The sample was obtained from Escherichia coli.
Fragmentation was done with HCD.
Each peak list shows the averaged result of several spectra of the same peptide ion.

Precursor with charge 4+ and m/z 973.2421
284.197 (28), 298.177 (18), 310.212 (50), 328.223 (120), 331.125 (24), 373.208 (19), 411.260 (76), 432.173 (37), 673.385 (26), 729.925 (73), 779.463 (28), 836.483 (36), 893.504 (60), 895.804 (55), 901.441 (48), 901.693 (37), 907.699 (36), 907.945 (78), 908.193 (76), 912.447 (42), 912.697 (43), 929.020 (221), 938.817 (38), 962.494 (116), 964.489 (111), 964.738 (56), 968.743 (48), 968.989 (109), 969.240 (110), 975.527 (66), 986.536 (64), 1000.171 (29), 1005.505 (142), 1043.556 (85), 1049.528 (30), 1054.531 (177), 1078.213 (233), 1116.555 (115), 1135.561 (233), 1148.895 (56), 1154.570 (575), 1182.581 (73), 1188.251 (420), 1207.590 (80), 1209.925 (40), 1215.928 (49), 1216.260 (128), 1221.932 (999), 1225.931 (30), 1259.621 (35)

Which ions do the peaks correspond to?
975.527,y9
673.385,y12²⁺
729.925,y13²⁺
779.463,y14²⁺
836.483,y15²⁺
893.504,y16²⁺
929.020,y17²⁺
986.536,y18²⁺
1043.556,y19²⁺
895.804,y23³⁺
938.817,y24³⁺
962.494,y25³⁺
1054.531,y27³⁺
1078.213,y28³⁺
1116.555,y29³⁺
1135.561,y30³⁺
1154.570,y31³⁺
1188.251,y32³⁺
1221.932,y33³⁺
1259.621,y34³⁺
328.223,b3
310.212,b3-H2O
411.260,b4-H2O
968.743,precursor-H2O⁴⁺
968.989,precursor-NH3⁴⁺
331.125,int TGGD
373.208,int ITTG
969.240,precursor-NH3⁴⁺ M+1

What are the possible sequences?
LITTGGDAFEAEREQWNDANNVLTLRPGVVVGYER
Assignment confidence: 0.99

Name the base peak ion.
m/z 1221.932 is labelled y33³⁺, which refers to the last 33 residues (TTGGDAFEAEREQWNDANNVLTLRPGVVVGYER), charge 3+.

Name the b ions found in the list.
b3.

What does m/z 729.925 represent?
m/z 729.925 is labelled y13²⁺, which refers to the last 13 residues (LTLRPGVVVGYER), charge 2+.

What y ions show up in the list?
y9, y12, y13, y14, y15, y16, y17, y18, y19, y23, y24, y25, y27, y28, y29, y30, y31, y32, y33 and y34.